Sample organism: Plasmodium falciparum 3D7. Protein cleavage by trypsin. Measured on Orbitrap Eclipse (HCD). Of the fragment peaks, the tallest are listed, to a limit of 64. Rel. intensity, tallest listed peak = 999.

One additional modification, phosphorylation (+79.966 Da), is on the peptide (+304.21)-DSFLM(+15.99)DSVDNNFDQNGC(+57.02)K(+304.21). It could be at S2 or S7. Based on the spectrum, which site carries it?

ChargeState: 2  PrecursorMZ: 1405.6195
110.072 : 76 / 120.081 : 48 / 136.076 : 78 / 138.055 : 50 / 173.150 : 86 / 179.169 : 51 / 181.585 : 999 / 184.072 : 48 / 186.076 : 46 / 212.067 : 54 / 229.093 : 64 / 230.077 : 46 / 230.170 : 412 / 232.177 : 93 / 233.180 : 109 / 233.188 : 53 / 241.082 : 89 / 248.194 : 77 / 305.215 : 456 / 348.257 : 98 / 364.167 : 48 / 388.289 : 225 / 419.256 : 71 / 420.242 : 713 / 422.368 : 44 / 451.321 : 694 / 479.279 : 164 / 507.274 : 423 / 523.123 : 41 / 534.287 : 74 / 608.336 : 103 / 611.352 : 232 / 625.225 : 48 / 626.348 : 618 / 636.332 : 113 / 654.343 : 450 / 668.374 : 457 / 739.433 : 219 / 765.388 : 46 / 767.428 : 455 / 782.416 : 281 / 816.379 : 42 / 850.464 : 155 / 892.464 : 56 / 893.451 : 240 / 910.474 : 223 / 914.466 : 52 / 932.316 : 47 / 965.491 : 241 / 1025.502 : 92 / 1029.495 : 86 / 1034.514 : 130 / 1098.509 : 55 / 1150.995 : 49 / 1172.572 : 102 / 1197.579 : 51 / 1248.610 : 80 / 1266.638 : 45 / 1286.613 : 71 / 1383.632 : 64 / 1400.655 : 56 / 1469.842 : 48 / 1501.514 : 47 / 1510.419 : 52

The modification is placed on S7, which gives (+304.21)-DSFLM(+15.99)DS(+79.97)VDNNFDQNGC(+57.02)K(+304.21). The ion evidence from b_2 at 507.274, b_3 at 654.343 and b_4 at 767.428 matches a modified S7 and not a modification on S2.

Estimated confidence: 99%
Fragment annotation: 451.321 is y_1 | 611.352 is y_2 | 668.374 is y_3 | 782.416 is y_4 | 910.474 is y_5 | 1025.502 is y_6 | 1172.572 is y_7 | 1286.613 is y_8 | 1400.655 is y_9 | 420.242 is b_1 | 507.274 is b_2 | 654.343 is b_3 | 767.428 is b_4 | 914.466 is b_5 | 1029.495 is b_6 | 765.388 is y_4-17 | 893.451 is y_5-17 | 1383.632 is y_9-17 | 636.332 is b_3-18 | 850.464 is b_5-64 | 965.491 is b_6-64 | 1098.509 is b_7-98 | 1197.579 is b_8-98 | 479.279 is a_2 | 626.348 is a_3 | 739.433 is a_4 | 229.093 is int(NN) | 230.077 is int(DN) | 120.081 is Imm-F | 305.215 is tag ion